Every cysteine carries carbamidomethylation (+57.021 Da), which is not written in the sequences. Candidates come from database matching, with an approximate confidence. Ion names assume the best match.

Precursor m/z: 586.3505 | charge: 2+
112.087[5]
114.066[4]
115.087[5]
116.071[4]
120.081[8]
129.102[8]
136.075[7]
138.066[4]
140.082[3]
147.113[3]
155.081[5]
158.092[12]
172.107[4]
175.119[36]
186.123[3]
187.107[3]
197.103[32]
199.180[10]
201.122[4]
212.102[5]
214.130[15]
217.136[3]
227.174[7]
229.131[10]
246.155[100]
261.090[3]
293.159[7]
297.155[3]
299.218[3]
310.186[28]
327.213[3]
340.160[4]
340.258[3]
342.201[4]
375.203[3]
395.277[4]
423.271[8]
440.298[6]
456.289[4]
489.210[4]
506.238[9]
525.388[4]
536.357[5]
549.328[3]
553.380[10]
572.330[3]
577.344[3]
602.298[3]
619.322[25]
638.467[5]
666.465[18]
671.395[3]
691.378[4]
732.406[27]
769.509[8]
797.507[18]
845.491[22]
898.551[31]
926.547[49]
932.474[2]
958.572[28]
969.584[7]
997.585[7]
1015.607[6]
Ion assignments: 112.087 (R-NH3 immonium), 158.092 (y1-NH3), 175.119 (y1), 197.103 (b2-NH3), 199.180 (internal-LL-CO), 214.130 (b2), 227.174 (internal-LL), 229.131 (y2-NH3), 246.155 (y2), 261.090 (internal-ME), 299.218 (a3), 310.186 (b3-NH3), 327.213 (b3), 340.258 (internal-LLI), 423.271 (b4-NH3), 440.298 (b4), 489.210 (y4-NH3), 506.238 (y4), 525.388 (a5), 536.357 (b5-NH3), 549.328 (y9-NH3²⁺), 553.380 (b5), 577.344 (precursor-H2O²⁺), 602.298 (y5-NH3), 619.322 (y5), 638.467 (a6), 666.465 (b6), 732.406 (y6), 769.509 (a7), 797.507 (b7), 845.491 (y7), 898.551 (a8), 926.547 (b8), 958.572 (y8), 969.584 (a9), 997.585 (b9)
Peptide matches: {"GRLLILMEAR": 0.99}
Molecular formula: C51H94N16O13S
Precursor mass error: -3.6 ppm
Cleavages seen: 8 of 9
Residues the ladder does not order: G1-R2

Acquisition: This sample is of Homo sapiens origin. Digestion was done with trypsin. Precursors were fragmented using HCD.